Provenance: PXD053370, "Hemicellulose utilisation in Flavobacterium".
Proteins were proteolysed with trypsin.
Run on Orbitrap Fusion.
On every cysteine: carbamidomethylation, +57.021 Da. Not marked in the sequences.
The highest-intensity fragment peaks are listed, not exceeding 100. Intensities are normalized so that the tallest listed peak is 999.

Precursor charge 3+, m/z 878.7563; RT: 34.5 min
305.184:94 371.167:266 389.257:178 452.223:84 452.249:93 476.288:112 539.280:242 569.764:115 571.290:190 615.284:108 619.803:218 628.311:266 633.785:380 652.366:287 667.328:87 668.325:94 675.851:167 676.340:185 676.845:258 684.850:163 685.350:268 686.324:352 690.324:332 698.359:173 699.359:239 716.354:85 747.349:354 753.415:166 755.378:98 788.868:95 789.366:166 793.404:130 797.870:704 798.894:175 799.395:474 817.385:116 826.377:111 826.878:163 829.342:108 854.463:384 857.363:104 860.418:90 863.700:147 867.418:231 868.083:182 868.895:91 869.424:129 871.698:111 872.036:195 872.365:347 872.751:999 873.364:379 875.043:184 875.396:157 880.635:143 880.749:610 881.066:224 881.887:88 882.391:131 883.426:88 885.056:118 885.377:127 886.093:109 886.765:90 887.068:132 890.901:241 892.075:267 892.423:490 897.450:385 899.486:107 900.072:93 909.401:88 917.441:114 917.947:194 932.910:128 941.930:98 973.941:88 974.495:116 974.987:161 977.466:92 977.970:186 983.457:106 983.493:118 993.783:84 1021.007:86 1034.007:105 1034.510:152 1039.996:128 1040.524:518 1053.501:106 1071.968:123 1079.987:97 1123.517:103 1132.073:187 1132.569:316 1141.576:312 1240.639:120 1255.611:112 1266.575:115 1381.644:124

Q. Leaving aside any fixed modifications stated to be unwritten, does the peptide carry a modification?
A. No modifications to list.

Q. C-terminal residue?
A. It is lysine (K).

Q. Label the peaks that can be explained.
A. 305.184 y3+; 389.257 b3+; 452.249 y4+; 476.288 b4+; 539.280 y5+; 571.290 y11++; 619.803 y12-NH3++; 628.311 y12++; 633.785 b11++; 652.366 y6+; 675.851 y13-H2O++; 676.340 y13-NH3++; 676.845 y13-NH3++ iso1; 684.850 y13++; 685.350 y13++ iso1; 690.324 b12++; 747.349 b13++; 753.415 y7+; 788.868 b14-H2O++; 789.366 b14-NH3++; 797.870 b14++; 817.385 b15-H2O++; 826.377 b15++; 826.878 b15++ iso1; 854.463 y8+; 872.751 p-H2O+++; 881.887 b16-H2O++; 882.391 b16-NH3++; 890.901 b16++; 917.441 b8+; 932.910 b17-NH3++; 973.941 y18++; 983.457 b18-NH3++; 983.493 y9+; 1039.996 b19-NH3++; 1040.524 y10+; 1079.987 y20++; 1123.517 y21++; 1141.576 y11+; 1255.611 y12+; 1266.575 b11+

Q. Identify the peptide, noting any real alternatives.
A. KFISPDNDYGELNTGETTISFASK
Confidence: 0.99
Another precursor seems to contribute: ANANPVINENKPSDAAEVLAYYNR/3 at m/z 878.43, with 371.167 b4+; 452.223 y3+; 615.284 y4+; 686.324 y5+